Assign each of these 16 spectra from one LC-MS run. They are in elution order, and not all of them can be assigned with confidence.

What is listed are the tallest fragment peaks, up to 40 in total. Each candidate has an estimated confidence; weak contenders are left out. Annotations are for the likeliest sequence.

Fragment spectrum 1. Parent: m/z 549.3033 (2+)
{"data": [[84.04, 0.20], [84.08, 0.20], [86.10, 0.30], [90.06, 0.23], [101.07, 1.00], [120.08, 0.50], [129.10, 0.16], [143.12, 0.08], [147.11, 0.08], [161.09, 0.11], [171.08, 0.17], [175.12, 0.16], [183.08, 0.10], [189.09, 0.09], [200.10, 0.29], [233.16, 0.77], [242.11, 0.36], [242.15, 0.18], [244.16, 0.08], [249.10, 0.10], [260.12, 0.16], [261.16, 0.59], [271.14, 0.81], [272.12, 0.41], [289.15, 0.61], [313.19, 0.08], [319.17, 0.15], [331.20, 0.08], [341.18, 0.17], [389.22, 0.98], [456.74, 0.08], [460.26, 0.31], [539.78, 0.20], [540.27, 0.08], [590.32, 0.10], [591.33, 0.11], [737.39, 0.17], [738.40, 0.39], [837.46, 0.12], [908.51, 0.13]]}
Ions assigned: 175.12 y1 +R | 590.32 y5 | 737.39 y6 +F | 189.09 b2 +ST | 260.12 b3 +A | 171.08 b2-18 | 242.11 b3-18 | 341.18 b4-18 | 161.09 a2 | 539.78 precursor-17^2 | 86.10 L/I immonium | 120.08 F immonium | 738.40 y6+i
Shortlist:
1) STAVFINTSR as its M+2 isotope (strong, 90%)
Mods: none | Chemical formula: C47H78N14O16 | Share of listed intensity explained: 26% | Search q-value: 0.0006 | Protein: Glyoxylate reductase/hydroxypyruvate reductase (PSYICH_LOCUS15204, A0A9P0DAR6) | Protein's organism: Psylliodes chrysocephalus

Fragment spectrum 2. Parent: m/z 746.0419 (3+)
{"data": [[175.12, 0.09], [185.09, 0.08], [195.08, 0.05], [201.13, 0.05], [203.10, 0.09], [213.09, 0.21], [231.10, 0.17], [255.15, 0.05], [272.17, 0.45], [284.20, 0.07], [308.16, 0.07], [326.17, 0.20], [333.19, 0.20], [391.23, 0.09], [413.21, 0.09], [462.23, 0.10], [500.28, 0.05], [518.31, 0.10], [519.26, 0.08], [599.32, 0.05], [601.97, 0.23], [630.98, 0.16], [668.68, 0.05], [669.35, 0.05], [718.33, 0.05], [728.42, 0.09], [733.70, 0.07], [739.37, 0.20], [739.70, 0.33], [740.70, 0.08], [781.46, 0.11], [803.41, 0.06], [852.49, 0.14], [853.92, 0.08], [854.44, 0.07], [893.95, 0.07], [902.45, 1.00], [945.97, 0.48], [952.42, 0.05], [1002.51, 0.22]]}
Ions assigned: 175.12 y1 +R | 272.17 y2 +P | 500.28 y4 +VE | 781.46 y7 +PAL | 391.23 y7^2 | 852.49 y8 +A | 803.41 y14^2 | 853.92 y15^2 +T | 902.45 y16^2 +P | 945.97 y17^2 +S | 630.98 y17^3 | 1002.51 y18^2 +L | 231.10 b2 +ET | 255.15 y2-17 | 893.95 y16-17^2 | 213.09 b2-18 | 326.17 b3-18 | 413.21 b4-18 | 718.33 b13-18^2 | 203.10 a2 | 739.37 precursor-18^3 | 739.70 precursor-17^3 | 185.09 int SP | 201.13 int LS | 284.20 int ALV
Shortlist:
1) ETLSPTDHTREDAPALVEPR as its M+2 isotope (very strong, 99%)
Mods: none | Chemical formula: C94H152N28O35 | Share of listed intensity explained: 77% | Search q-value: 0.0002 | Protein: Uncharacterized protein (PSYICH_LOCUS665, A0A9P0CKB1) | Protein's organism: Psylliodes chrysocephalus

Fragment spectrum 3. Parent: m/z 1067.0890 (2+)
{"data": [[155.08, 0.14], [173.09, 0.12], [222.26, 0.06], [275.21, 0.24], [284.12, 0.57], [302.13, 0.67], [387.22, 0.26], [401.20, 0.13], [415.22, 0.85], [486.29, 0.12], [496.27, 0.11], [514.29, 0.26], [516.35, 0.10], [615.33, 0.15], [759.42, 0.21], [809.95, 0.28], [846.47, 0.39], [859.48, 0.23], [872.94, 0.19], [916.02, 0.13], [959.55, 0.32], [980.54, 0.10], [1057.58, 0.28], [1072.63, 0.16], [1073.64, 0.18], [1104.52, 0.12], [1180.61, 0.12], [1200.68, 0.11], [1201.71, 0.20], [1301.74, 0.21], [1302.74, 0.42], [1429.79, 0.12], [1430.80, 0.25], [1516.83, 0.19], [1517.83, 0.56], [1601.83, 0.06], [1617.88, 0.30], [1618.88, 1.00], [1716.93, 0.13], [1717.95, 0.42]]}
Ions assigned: 275.21 y2 +KK | 516.35 y4 +QI | 759.42 y6 +NE | 846.47 y7 +S | 959.55 y8 +L | 1072.63 y9 +I | 1200.68 y10 +Q | 1301.74 y11 +T | 1429.79 y12 +Q | 1516.83 y13 +S | 1617.88 y14 +T | 1716.93 y15 +V | 173.09 b2 +AT | 302.13 b3 +E | 415.22 b4 +I | 514.29 b5 +V | 615.33 b6 +T | 155.08 b2-18 | 284.12 b3-18 | 496.27 b5-18 | 387.22 a4 | 486.29 a5 | 1057.58 precursor-17^2 | 1302.74 y11+i | 1430.80 y12+i | 1517.83 y13+i | 1618.88 y14+i | 1717.95 y15+i
Shortlist:
1) ATEIVTSQTQILSNEQIKK as its M+2 isotope (moderate, 65%)
2) ATEIVTSQ[Deamidated]TQILSNEQIKK as its M+1 isotope (very weak, 35%)
The 1 Da shift has two readings: isotope or deamidation.
Protein: Uncharacterized protein (PSYICH_LOCUS4384, A0A9P0CR35) | Protein's organism: Psylliodes chrysocephalus

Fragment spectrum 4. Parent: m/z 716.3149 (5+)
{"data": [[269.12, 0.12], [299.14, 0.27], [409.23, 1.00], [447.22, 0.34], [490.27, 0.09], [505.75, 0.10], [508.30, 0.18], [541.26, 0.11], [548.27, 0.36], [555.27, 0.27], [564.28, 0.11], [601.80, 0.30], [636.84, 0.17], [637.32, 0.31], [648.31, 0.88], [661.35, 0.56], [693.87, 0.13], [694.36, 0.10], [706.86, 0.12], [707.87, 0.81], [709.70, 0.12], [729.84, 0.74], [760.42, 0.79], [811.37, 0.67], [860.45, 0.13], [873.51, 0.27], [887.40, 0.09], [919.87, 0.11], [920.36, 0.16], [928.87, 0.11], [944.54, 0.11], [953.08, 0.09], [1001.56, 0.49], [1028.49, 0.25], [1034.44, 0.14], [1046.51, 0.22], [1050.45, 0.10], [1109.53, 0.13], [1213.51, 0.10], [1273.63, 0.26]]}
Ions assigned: 409.23 y3 +PHR | 508.30 y4 +V | 1109.53 y9 | 555.27 y9^2 | 648.31 y10^2 +W | 729.84 y11^2 +Y | 811.37 y12^2 +Y | 541.26 y12^3 | 928.87 b17^2 | 919.87 b17-18^2 | 920.36 b17-17^2
Shortlist:
1) GSLGYNEIC[Carbamidomethyl]EHYSGSDSVYYWDDDQKVPHR as its M+1 isotope (weak, 60%)
2) anything else (weak, 40%)

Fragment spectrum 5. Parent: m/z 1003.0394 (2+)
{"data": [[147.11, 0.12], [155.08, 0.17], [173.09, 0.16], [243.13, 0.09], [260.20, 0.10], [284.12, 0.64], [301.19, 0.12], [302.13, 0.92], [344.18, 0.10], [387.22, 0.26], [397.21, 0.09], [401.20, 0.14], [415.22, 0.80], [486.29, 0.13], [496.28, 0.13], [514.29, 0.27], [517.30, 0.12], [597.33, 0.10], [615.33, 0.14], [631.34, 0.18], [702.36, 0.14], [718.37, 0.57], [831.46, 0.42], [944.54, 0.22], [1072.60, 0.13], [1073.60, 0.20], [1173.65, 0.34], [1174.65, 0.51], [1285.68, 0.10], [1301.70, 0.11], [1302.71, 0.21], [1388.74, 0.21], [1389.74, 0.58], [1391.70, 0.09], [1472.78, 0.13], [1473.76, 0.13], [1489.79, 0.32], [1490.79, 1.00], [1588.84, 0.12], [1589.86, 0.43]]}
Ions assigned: 147.11 y1 +K | 260.20 y2 +I | 517.30 y4 +EQ | 631.34 y5 +N | 718.37 y6 +S | 831.46 y7 +L | 944.54 y8 +I | 1072.60 y9 +Q | 1173.65 y10 +T | 1301.70 y11 +Q | 1388.74 y12 +S | 1489.79 y13 +T | 1588.84 y14 +V | 173.09 b2 +AT | 302.13 b3 +E | 415.22 b4 +I | 514.29 b5 +V | 615.33 b6 +T | 702.36 b7 +S | 155.08 b2-18 | 284.12 b3-18 | 397.21 b4-18 | 496.28 b5-18 | 597.33 b6-18 | 387.22 a4 | 486.29 a5 | 243.13 int EI | 344.18 int TEI | 1073.60 y9+i | 1174.65 y10+i | 1302.71 y11+i | 1389.74 y12+i | 1490.79 y13+i | 1589.86 y14+i
Shortlist:
1) ATEIVTSQTQILSNEQIK as its M+2 isotope (very strong, 99%)
Mods: none | Chemical formula: C85H147N23O32 | Share of listed intensity explained: 93% | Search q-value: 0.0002 | Protein: Uncharacterized protein (PSYICH_LOCUS4384, A0A9P0CR35) | Protein's organism: Psylliodes chrysocephalus

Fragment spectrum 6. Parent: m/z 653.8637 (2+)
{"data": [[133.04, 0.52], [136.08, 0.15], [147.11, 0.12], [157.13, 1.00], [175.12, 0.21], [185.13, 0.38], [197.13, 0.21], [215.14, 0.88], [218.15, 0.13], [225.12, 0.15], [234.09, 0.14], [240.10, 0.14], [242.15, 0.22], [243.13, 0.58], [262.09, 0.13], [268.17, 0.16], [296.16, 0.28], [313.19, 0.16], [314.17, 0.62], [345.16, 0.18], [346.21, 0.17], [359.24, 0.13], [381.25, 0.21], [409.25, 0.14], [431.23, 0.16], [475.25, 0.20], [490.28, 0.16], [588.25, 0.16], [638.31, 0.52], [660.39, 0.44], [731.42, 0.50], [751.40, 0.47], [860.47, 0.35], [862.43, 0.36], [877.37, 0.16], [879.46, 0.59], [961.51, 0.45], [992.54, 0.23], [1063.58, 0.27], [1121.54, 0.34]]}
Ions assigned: 147.11 y1 +K | 218.15 y2 +A | 346.21 y3 +Q | 475.25 y4 +E | 638.31 y5 +Y | 751.40 y6 +I | 879.46 y7 +Q | 992.54 y8 +I | 1063.58 y9 +A | 243.13 b2 +EL | 314.17 b3 +A | 862.43 y7-17 | 431.23 y7-18^2 | 225.12 b2-18 | 296.16 b3-18 | 409.25 b4-18 | 215.14 a2 | 157.13 int LA-28 | 185.13 int LA | 242.15 int IQ | 313.19 int AIQ | 136.08 Y immonium
Shortlist:
1) ELAIQIYEQAK as its M+1 isotope (strong, 90%)
Mods: none | Chemical formula: C59H96N14O19 | Share of listed intensity explained: 63% | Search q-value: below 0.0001 | Protein: RNA helicase (PSYICH_LOCUS15060, A0A9P0D6S9) | Protein's organism: Psylliodes chrysocephalus

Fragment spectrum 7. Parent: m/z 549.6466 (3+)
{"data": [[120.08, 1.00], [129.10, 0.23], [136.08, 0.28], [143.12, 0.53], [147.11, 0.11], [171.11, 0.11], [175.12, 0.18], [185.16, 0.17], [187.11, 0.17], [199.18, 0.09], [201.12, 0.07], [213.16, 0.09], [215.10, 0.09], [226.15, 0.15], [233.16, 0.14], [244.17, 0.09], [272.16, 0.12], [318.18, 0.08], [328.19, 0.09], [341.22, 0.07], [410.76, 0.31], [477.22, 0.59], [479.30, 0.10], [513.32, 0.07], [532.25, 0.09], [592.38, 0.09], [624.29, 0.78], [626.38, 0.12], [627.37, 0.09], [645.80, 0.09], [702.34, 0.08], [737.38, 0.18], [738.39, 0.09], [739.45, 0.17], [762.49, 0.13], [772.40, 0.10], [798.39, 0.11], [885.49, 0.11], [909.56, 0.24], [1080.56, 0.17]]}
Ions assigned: 175.12 y1 +R | 477.22 y4 +GNM | 624.29 y5 +F | 737.38 y6 +L | 1080.56 y9 +PVF | 171.11 b2 +GI | 341.22 b4 +LG | 762.49 b8 | 909.56 b9 +F | 143.12 a2 | 226.15 int PK | 318.18 int LFG | 120.08 F immonium
Shortlist:
1) GILGPKPVFLFGNMR as its M+1 isotope (very strong, 99%)
Mods: none | Chemical formula: C78H124N20O17S | Share of listed intensity explained: 56% | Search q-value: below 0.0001 | Protein: Cytochrome P450 (PSYICH_LOCUS1106, A0A9P0CIJ0) | Protein's organism: Psylliodes chrysocephalus

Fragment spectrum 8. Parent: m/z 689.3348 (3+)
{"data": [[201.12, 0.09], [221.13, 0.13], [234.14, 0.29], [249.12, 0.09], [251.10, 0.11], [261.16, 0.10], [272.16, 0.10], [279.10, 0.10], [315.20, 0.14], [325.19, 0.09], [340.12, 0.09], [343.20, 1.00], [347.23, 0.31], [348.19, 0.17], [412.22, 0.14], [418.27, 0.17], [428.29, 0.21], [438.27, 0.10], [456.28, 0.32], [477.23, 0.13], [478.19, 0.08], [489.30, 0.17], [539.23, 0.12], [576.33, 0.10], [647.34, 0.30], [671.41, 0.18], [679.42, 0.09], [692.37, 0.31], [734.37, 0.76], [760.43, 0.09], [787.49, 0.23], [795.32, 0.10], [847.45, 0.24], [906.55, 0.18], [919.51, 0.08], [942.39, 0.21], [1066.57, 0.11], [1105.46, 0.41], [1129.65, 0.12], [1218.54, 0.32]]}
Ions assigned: 261.16 y2 +NK | 348.19 y3 +S | 477.23 y4 +E | 647.34 y6 +GL | 734.37 y7 +S | 847.45 y8 +I | 795.32 b7 | 942.39 b8 +F | 1105.46 b9 +Y | 1218.54 b10 +L
Shortlist:
1) ADNIDHEFYLISGLESNK as its M+1 isotope (very strong, 99%)
Mods: none | Chemical formula: C91H137N23O32 | Share of listed intensity explained: 34% | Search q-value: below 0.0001 | Protein: Obscurin (PSYICH_LOCUS8494, A0A9P0GFX6) | Protein's organism: Psylliodes chrysocephalus

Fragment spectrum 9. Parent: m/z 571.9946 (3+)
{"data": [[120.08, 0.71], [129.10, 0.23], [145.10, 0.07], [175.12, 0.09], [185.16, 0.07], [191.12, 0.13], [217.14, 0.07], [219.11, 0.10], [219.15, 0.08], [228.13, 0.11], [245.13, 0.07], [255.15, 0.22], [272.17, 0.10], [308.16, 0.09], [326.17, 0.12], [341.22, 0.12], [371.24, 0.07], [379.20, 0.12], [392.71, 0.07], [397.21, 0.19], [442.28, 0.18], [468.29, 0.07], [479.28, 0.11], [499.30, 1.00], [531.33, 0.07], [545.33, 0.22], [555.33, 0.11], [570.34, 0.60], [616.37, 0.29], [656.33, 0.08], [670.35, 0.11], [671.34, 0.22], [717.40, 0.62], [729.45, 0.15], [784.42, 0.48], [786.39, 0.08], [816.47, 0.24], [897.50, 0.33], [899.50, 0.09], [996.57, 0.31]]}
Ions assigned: 175.12 y1 +R | 272.17 y2 +P | 442.28 y4 +GL | 499.30 y5 +G | 570.34 y6 +A | 717.40 y7 +F | 816.47 y8 +V | 671.34 b6 | 784.42 b7 +L | 392.71 b7^2 | 897.50 b8 +L | 996.57 b9 +V | 255.15 y2-17 | 397.21 b4-17 | 191.12 int FA-28 | 219.11 int FA | 228.13 int GGL | 120.08 F immonium
Shortlist:
1) KLGDEQLLVFAGGLPR as its M+1 isotope (very strong, 99%)
Mods: none | Chemical formula: C78H129N21O22 | Share of listed intensity explained: 70% | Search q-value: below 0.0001 | Protein: Lethal giant larvae homologue 2 domain-containing protein (PSYICH_LOCUS2195, A0A9P0CJZ5) | Protein's organism: Psylliodes chrysocephalus

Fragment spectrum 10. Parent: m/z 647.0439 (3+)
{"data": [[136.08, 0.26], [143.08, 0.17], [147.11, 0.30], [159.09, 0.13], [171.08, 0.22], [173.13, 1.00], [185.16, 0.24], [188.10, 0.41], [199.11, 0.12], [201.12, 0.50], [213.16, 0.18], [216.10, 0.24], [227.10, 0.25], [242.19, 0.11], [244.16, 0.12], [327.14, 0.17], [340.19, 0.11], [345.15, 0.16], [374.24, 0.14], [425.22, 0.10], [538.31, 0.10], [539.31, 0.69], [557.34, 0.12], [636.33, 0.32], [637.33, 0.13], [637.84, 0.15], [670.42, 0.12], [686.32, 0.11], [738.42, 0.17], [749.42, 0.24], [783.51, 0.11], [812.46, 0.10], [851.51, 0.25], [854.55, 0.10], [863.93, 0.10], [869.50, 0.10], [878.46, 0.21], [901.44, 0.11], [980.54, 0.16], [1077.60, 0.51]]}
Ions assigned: 147.11 y1 +K | 374.24 y3 +NL | 636.33 y5 +FD | 749.42 y6 +I | 878.46 y7 +E | 812.46 y13^2 | 201.12 b2 +SL | 242.19 y2-18 | 173.13 a2
Shortlist:
1) SLLKKFLTQEIFDNLK as its M+2 isotope (strong, 90%)
Mods: none | Chemical formula: C91H149N21O25 | Share of listed intensity explained: 33% | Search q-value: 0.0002 | Protein: arginine kinase (PSYICH_LOCUS4145, A0A9P0CNS8) | Protein's organism: Psylliodes chrysocephalus

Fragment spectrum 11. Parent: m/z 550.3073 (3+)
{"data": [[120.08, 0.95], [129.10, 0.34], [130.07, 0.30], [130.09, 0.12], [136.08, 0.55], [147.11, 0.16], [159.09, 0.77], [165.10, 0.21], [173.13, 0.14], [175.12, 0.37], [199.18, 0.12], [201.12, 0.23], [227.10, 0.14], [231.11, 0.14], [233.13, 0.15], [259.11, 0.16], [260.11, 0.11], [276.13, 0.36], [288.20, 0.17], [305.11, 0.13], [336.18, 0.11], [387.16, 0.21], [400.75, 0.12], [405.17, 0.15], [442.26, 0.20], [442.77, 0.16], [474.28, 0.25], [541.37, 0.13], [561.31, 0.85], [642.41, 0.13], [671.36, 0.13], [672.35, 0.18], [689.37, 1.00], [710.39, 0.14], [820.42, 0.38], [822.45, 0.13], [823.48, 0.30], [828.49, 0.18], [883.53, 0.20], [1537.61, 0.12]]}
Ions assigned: 175.12 y1 +R | 288.20 y2 +I | 474.28 y3 +W | 561.31 y4 +S | 689.37 y5 +Q | 820.42 y6 +M | 201.12 b2 +LS | 541.37 b5 +KIV | 642.41 b6 +T | 828.49 b7 +W | 671.36 y5-18 | 672.35 y5-17 | 336.18 y5-18^2 | 173.13 a2 | 260.11 int MQ | 159.09 W immonium
Shortlist:
1) LSKIVTWMQSWIR as its M+1 isotope (very strong, 99%)
Mods: none | Chemical formula: C77H122N20O18S | Share of listed intensity explained: 48% | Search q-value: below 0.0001 | Protein: Myosin heavy chain, muscle (PSYICH_LOCUS1747, A0A9P0CBR1) | Protein's organism: Psylliodes chrysocephalus

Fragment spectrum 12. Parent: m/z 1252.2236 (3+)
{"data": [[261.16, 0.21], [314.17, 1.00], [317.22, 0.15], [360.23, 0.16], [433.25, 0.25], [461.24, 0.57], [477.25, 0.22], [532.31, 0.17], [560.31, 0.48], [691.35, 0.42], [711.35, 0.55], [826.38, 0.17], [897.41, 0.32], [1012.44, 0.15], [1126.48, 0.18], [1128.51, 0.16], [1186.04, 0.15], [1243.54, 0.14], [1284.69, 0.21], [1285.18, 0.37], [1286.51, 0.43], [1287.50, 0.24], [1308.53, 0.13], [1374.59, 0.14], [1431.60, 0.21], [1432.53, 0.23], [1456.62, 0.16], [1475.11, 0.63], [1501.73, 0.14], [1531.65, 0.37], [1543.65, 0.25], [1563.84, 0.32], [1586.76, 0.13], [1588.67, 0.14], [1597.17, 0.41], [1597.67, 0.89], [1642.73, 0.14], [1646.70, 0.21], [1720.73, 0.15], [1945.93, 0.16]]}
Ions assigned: 317.22 y3 +GIK | 477.25 y4 +C[Carbamidomethyl] | 711.35 y6 +SF | 826.38 y7 +D | 897.41 y8 +A | 1012.44 y9 +D | 1126.48 y10 +N | 1286.51 y11 +C[Carbamidomethyl] | 1456.62 y13 +GI | 1543.65 y14 +S | 1642.73 y15 +V | 1128.51 y20^2 | 1243.54 y22^2 +DD | 1374.59 y24^2 +FD | 1431.60 y25^2 +N | 1475.11 y26^2 +S | 1531.65 y27^2 +I | 1597.17 y28^2 +M | 1646.70 y29^2 +V | 314.17 b3 +AEL | 461.24 b4 +F | 560.31 b5 +V | 691.35 b6 +M | 1588.67 y28-17^2 | 433.25 a4 | 532.31 a5 | 261.16 int LF | 360.23 int LFV | 1597.67 y28^2+i
Shortlist:
1) AELFVMISNFDDDRVDQDVSGIC[Carbamidomethyl]NDADSFC[Carbamidomethyl]GIK as its M+2 isotope (very strong, 99%)
Mods: carbamidomethylation on C23 and carbamidomethylation on C30 | Chemical formula: C158H242N42O58S3 | Share of listed intensity explained: 81% | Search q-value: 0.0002 | Protein: Tyrosinase copper-binding domain-containing protein (PSYICH_LOCUS2862, A0A9P0CNQ5) | Protein's organism: Psylliodes chrysocephalus

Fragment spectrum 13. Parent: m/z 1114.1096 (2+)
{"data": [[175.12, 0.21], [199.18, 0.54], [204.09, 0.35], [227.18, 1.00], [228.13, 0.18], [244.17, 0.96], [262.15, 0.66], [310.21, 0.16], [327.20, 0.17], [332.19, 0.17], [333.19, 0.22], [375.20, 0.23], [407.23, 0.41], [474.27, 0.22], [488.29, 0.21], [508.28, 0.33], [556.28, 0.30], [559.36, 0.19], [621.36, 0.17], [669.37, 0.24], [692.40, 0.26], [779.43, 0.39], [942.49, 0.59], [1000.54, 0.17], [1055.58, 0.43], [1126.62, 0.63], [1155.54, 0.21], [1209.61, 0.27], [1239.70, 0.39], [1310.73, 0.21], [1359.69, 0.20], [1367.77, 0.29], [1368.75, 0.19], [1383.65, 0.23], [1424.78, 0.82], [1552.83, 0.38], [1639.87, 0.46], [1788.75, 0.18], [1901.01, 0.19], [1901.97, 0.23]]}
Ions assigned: 244.17 y2 +PK | 407.23 y3 +Y | 508.28 y4 +T | 621.36 y5 +L | 692.40 y6 +A | 779.43 y7 +S | 942.49 y8 +Y | 1055.58 y9 +L | 1126.62 y10 +A | 1239.70 y11 +L | 1310.73 y12 +A | 1367.77 y13 +G | 1424.78 y14 +G | 1552.83 y15 +Q | 1639.87 y16 +S | 1000.54 y20^2 | 227.18 b2 +IL | 199.18 a2 | 327.20 int LVGG
Shortlist:
1) ILVGGFSQGGALALYSALTYPK as its M+1 isotope (very strong, 99%)
Mods: none | Chemical formula: C105H164N24O29 | Share of listed intensity explained: 63% | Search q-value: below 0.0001 | Protein: palmitoyl-protein hydrolase (PSYICH_LOCUS15624, A0A9P0DER5) | Protein's organism: Psylliodes chrysocephalus

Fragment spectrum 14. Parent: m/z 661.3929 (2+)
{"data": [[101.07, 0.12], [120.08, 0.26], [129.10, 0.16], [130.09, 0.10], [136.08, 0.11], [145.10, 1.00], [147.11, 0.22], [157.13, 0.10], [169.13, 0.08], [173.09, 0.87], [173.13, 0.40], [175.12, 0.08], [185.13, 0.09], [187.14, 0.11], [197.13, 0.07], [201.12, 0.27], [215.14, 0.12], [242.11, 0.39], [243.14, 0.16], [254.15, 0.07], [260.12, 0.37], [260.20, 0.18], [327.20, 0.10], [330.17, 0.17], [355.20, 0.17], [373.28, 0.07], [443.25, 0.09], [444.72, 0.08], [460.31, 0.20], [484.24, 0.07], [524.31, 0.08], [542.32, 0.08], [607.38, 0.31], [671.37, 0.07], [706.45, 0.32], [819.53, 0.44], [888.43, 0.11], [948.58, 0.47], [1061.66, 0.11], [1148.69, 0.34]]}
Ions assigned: 147.11 y1 +K | 260.20 y2 +L | 373.28 y3 +L | 460.31 y4 +S | 607.38 y5 +F | 706.45 y6 +V | 819.53 y7 +L | 948.58 y8 +E | 1061.66 y9 +L | 1148.69 y10 +S | 173.09 b2 +TA | 260.12 b3 +S | 129.10 y1-18 | 130.09 y1-17 | 242.11 b3-18 | 355.20 b4-18 | 484.24 b5-18 | 145.10 a2 | 173.13 int SL-28 | 201.12 int SL | 215.14 int LE-28 | 243.14 int LE | 330.17 int SLE | 443.25 int SLEL | 120.08 F immonium
Shortlist:
1) TASLELVFSLLK as its M+1 isotope (very strong, 99%)
Mods: none | Chemical formula: C62H105N13O18 | Share of listed intensity explained: 84% | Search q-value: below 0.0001 | Protein: Probable Ufm1-specific protease 2 (PSYICH_LOCUS10975, A0A9P0D6F1) | Protein's organism: Psylliodes chrysocephalus

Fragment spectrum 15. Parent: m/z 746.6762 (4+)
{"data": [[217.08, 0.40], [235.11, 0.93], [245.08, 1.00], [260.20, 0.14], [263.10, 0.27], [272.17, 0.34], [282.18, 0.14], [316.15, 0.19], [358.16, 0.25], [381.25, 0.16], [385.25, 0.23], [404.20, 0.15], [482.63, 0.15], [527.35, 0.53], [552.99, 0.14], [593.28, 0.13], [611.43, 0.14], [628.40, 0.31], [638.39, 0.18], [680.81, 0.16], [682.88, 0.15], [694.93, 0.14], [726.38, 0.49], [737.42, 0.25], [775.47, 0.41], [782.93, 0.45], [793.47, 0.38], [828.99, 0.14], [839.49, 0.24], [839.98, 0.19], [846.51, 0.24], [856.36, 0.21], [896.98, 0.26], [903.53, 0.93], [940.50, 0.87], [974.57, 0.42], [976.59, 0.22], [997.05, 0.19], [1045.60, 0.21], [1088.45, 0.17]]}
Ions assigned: 260.20 y2 +LK | 527.35 y5 +PAV | 628.40 y6 +T | 775.47 y7 +F | 846.51 y8 +A | 903.53 y9 +G | 974.57 y10 +A | 1045.60 y11 +A | 263.10 b2 +DF | 235.11 a2 | 282.18 int PAI | 381.25 int PAIV
Shortlist:
1) DFPAIVNEIKPSILIGASAAAGAFTPAVLK as its M+2 isotope (strong, 90%)
Mods: none | Chemical formula: C139H225N33O39 | Share of listed intensity explained: 38% | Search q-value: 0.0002 | Protein: Malic enzyme (PSYICH_LOCUS2611, A0A9P0CCI7) | Protein's organism: Psylliodes chrysocephalus

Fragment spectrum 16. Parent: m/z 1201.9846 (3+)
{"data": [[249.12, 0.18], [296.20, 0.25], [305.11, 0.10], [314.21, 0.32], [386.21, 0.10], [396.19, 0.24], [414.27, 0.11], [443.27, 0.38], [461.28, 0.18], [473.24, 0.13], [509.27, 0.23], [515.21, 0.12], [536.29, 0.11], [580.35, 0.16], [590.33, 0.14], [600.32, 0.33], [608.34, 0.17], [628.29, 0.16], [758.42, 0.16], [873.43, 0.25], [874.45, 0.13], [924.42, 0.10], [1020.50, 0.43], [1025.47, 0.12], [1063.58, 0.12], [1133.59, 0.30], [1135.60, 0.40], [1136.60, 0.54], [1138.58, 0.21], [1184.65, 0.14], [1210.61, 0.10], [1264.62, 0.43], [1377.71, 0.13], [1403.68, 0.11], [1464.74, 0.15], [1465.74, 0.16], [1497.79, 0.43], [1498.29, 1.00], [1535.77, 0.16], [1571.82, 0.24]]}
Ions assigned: 414.27 y4 | 873.43 y8 | 1020.50 y9 +F | 1133.59 y10 +L | 1264.62 y11 +M | 1377.71 y12 +I | 1464.74 y13 +S | 1535.77 y14 +A | 1497.79 y28^2 | 314.21 b3 +LVT | 461.28 b4 +F | 608.34 b5 +F | 296.20 b3-18 | 443.27 b4-18 | 590.33 b5-18 | 580.35 a5 | 249.12 int TF | 396.19 int TFF | 515.21 int PTNSD | 628.29 int PTNSDL | 1465.74 y13+i | 1498.29 y28^2+i
Shortlist:
1) LVTFFPTNSDLPKPLPSVLASIMLFDENTGLPK as its M+2 isotope (moderate, 75%)
2) LVTFFPTN[Deamidated]SDLPKPLPSVLASIMLFDENTGLPK as its M+1 isotope (very weak, 15%)
The 1 Da shift has two readings: isotope or deamidation.
Protein: Ketimine reductase mu-crystallin (PSYICH_LOCUS1507, A0A9P0CHL8) | Protein's organism: Psylliodes chrysocephalus

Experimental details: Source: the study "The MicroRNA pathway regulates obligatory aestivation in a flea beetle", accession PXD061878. The sample was prepared from Psylliodes chrysocephalus. Conditions of this sample: material: whole body, adult females (pool of 4). Proteins were digested with trypsin. Instrument and fragmentation method: Q Exactive, HCD.